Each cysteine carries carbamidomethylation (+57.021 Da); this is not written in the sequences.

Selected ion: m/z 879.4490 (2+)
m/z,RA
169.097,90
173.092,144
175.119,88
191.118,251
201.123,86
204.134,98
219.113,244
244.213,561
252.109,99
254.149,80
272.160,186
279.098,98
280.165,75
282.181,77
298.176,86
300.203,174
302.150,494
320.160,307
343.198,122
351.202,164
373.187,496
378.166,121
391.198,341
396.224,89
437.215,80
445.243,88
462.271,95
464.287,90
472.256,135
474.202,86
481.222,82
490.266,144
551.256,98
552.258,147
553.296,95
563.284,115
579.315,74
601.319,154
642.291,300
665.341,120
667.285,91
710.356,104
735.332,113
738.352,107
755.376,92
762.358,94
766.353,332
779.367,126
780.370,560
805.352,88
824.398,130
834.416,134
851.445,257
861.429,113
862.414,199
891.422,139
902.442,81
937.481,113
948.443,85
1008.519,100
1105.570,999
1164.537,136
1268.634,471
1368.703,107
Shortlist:
1. AFTAVYPALNMDIFGK - confident
Mass error: -1.4 ppm
Explained intensity: 53%
Bonds covered: 13 of 15
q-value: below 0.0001
Precursor neutral mass: 1756.883 Da
Stretches of unproven order: A1-F2, G15-K16
Annotation:
169.097  int(PA)
173.092  int(TA)
191.118  a2
204.134  y2
219.113  b2
254.149  int(TAV-18)
272.160  int(TAV)
282.181  int(PAL)
302.150  b3-18
320.160  b3
351.202  y3
373.187  b4-18
391.198  b4
396.224  int(PALN)
445.243  int(YPAL)
462.271  a5
464.287  y4
472.256  b5-18
474.202  int(LNMD)
490.266  b5
579.315  y5
642.291  int(PALNMD)
710.356  y6
824.398  y7
937.481  y8
1008.519  y9
1105.570  y10
1268.634  y11

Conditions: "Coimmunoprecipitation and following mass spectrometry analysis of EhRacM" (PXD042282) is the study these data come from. Material from Entamoeba histolytica HM-1:IMSS was analysed. Recorded for this sample: strain: HM-1:IMSS; material: trophozoites; genotype: empty vector (pEhEx-HA mock); treatment: DSP crosslinking; medium: BIS medium; extract: anti-HA co-immunoprecipitation eluate. Enzyme: trypsin. For these measurements the instrument was Orbitrap Fusion Lumos.